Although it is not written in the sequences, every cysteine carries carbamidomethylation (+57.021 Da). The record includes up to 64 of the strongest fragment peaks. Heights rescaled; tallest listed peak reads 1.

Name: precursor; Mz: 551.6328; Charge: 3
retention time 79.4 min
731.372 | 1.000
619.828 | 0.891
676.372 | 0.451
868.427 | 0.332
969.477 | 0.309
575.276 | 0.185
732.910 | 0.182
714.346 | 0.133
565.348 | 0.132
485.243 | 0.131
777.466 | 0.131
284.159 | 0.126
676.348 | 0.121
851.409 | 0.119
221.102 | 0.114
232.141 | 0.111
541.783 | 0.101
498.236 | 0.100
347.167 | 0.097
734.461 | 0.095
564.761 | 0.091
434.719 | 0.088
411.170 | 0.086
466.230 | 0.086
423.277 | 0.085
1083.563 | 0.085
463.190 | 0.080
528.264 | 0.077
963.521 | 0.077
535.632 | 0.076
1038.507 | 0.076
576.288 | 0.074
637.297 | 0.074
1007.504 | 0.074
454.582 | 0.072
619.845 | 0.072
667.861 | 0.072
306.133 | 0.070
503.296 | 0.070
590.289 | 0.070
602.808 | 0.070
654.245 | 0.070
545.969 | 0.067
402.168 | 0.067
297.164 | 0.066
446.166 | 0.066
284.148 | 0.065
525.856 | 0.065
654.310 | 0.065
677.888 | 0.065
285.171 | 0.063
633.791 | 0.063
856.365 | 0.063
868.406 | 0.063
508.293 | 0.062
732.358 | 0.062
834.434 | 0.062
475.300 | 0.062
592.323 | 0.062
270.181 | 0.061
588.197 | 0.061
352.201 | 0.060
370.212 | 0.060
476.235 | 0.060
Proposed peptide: STLLGVLTHGVLDDGR, fairly confident
PTMs: none | Molecular formula: C71H121N21O24 | Mass error: -7.7 ppm | Intensity explained: 58% | Bonds covered: 10 of 15 | Stretches of unproven order: S1-T2, G5-V6, G10-V11, L12-D13, G15-R16
Peaks accounted for:
- 232.141: y2+
- 270.181: internal LGV
- 284.159: b3-H2O+
- 347.167: y3+
- 352.201: internal LTH
- 434.719: y8++
- 476.235: y9-H2O++
- 485.243: y9++
- 541.783: y10++
- 545.969: precursor-NH3+++
- 575.276: y5+
- 619.828: y12++
- 667.861: y13-NH3++
- 676.372: y13++
- 714.346: y7-NH3+
- 731.372: y7+
- 732.910: y14++
- 851.409: y8-NH3+
- 868.427: y8+
- 969.477: y9+

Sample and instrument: The sample was obtained from Adineta vaga. Experimental condition: material: whole animal soluble protein extract. Enzymatic digestion was performed using trypsin. The spectra were recorded on timsTOF Pro.